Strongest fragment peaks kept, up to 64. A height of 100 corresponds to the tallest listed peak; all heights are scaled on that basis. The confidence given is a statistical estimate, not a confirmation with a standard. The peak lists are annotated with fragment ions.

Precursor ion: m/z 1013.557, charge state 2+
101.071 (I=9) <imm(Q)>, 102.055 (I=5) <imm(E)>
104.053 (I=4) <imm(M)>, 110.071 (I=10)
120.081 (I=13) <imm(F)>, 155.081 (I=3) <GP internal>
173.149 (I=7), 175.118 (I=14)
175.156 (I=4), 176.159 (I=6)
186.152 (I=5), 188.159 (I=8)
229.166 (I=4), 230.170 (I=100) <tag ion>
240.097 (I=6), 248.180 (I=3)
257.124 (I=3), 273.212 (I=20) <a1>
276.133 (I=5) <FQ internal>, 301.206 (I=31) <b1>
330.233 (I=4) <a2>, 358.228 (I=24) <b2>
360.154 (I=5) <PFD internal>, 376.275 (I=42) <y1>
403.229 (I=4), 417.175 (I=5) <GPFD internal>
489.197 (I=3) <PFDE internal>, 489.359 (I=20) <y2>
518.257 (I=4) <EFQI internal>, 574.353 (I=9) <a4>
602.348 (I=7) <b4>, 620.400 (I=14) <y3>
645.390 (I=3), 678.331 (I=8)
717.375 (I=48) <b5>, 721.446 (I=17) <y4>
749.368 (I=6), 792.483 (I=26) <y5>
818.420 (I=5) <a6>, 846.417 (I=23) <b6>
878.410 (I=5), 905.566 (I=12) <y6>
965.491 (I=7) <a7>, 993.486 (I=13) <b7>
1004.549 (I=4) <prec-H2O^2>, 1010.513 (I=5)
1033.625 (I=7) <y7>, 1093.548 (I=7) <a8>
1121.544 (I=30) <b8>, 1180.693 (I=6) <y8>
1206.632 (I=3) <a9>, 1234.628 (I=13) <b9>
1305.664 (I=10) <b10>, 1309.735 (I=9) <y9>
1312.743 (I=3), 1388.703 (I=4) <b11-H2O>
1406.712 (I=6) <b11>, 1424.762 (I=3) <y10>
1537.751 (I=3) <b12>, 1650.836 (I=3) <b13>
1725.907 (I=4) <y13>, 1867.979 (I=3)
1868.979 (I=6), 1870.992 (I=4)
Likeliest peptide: (+229.16)-AGPFDEFQIATMLK(+229.16)
Certainty: high
Elemental formula: C88[13C]8H150N18[15N]2O25S | Calculated monoisotopic mass: 2025.1011 Da | Explained intensity: 84% | Bonds covered: 12 of 13 | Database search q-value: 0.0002 | From protein: Serine/threonine-protein kinase 26 (Stk26, Q99JT2) | Position in protein: 113-126 | Protein's organism: Mus musculus | Order taken from the database: P3-F4

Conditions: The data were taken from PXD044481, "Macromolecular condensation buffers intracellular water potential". The sample is from Mus musculus. Recorded for this sample: material: primary lung fibroblasts; tmt channels: control, hypoosmotic, hyperosmotic, low temperature, high temperature (duplicates) mixed in one run. The proteins underwent trypsin digestion. Spectra from Q Exactive, fragmentation method HCD.